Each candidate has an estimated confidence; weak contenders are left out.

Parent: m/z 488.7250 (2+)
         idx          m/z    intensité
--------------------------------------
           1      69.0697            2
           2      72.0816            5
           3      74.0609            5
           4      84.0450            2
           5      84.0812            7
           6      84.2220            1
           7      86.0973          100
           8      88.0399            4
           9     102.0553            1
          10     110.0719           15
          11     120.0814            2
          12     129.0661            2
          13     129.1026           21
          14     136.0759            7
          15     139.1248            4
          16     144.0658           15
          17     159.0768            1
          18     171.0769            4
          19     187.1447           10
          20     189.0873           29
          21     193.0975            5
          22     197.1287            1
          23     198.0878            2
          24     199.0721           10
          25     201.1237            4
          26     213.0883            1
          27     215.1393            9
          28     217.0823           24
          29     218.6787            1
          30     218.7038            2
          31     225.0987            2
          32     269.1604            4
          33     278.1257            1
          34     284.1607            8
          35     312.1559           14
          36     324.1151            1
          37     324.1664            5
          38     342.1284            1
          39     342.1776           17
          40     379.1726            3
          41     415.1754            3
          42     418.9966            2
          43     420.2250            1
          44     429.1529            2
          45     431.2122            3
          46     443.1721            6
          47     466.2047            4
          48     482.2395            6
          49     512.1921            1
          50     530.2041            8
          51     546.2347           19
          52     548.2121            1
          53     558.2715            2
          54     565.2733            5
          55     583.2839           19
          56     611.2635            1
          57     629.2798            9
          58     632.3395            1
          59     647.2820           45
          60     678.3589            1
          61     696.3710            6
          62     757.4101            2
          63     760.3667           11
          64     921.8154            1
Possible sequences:
#1 DTITGM[+15.9949]HSV (99%)
Calculated mass: 975.4331 Da
Mass error: +2.4 ppm
Explained intensity: 72%
Neutral mass: 975.435 Da
Residues the ladder does not order: D1-T2, G5-M6, H7-V9
Peak annotations: 342.1776 (y3), 546.2347 (y5), 647.2820 (y6), 760.3667 (y7), 217.0823 (b2), 431.2122 (b4), 324.1664 (y3-18), 482.2395 (y5-64), 583.2839 (y6-64), 696.3710 (y7-64), 199.0721 (b2-18), 312.1559 (b3-18), 88.0399 (a1), 189.0873 (a2), 159.0768 (internal TG), 187.1447 (internal TI-28), 197.1287 (internal TI-18), 215.1393 (internal TI), 225.0987 (internal HS), 429.1529 (internal GM[+15.9949]HS), 443.1721 (internal TGM[+15.9949]H), 72.0816 (Imm-V), 74.0609 (Imm-T), 86.0973 (Imm-L/I), 110.0719 (Imm-H)

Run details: The sample under study is from Homo sapiens. Conditions of this sample: extract: MHC class I immunoprecipitated peptides. Peptides analyzed as is, no protease digest. Spectrometer: orbitrap.